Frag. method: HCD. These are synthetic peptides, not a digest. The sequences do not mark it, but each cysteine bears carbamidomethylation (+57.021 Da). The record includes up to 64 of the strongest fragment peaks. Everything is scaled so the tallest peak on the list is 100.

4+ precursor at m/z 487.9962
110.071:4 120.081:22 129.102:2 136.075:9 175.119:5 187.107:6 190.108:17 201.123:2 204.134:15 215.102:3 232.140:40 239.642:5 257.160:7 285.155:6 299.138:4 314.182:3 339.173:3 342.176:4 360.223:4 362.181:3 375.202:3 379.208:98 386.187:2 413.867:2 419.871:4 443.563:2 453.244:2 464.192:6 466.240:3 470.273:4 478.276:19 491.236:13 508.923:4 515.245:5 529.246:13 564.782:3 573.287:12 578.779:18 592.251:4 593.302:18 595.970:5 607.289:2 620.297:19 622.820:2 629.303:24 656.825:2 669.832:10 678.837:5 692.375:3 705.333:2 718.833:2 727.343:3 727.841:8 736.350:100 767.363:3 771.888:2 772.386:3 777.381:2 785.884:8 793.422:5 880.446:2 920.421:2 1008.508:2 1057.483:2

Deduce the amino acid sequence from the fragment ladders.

Since the precursor at m/z 487.9962 has charge 4+, its neutral mass is 1947.956 Da.

In the y series, reading runs from the C-terminus and begins at water plus a proton (19.018):
y1 175.119: +156.101 = R
y2 232.140: +57.021 = G
y3 379.208: +147.068 = F
y4 478.276: +99.068 = V
y5 593.302: +115.026 = D
y6 692.375: +99.073 = V
y7 793.422: +101.047 = T
The whole peptide (MH+) lies 1155.54 above the last y ion, matching residues left unassigned

b ladder as read from the N-terminus, with a proton (1.007) as the base:
b? 464.192: +463.185 = residues left unassigned
b? 592.251: +128.059 = Q
b? 705.333: +113.082 = L/I
b? 920.421: +215.088 = a gap that may be N + T, or Q + S (this step gives no order)
b? 1057.483: +137.062 = H

Joining the ladders at b 1057.483 and y 793.422: 99.07 = V

Result: [463.185]QL[215.088]HVTVDVFGR, incomplete where a mass is shown. Any L could be I.

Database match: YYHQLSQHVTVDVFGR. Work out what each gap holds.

The gap of 463.185 is YYH, calculated 463.186.
The gap of 215.088 is SQ, calculated 215.091.
The whole peptide comes to 1947.959 Da, against 1947.956 measured.

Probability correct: 99%
Marked peaks: 175.119 [y1], 232.140 [y2], 379.208 [y3], 190.108 [y3^2], 478.276 [y4], 239.642 [y4^2], 593.302 [y5], 692.375 [y6], 793.422 [y7], 622.820 [y11^2], 453.244 [y12^3], 595.970 [y15^3], 464.192 [b3], 592.251 [b4], 705.333 [b5], 920.421 [b7], 1057.483 [b8], 529.246 [b8^2], 578.779 [b9^2], 386.187 [b9^3], 629.303 [b10^2], 419.871 [b10^3], 678.837 [b11^2], 736.350 [b12^2], 491.236 [b12^3], 785.884 [b13^2], 573.287 [b14^3], 362.181 [y3-NH3], 620.297 [b10-H2O^2], 669.832 [b11-H2O^2], 727.343 [b12-H2O^2], 727.841 [b12-NH3^2], 299.138 [a2], 187.107 [int VD-CO], 201.123 [int LS], 215.102 [int VD], 466.240 [int HQLS], 110.071 [H immonium], 120.081 [F immonium], 136.075 [Y immonium]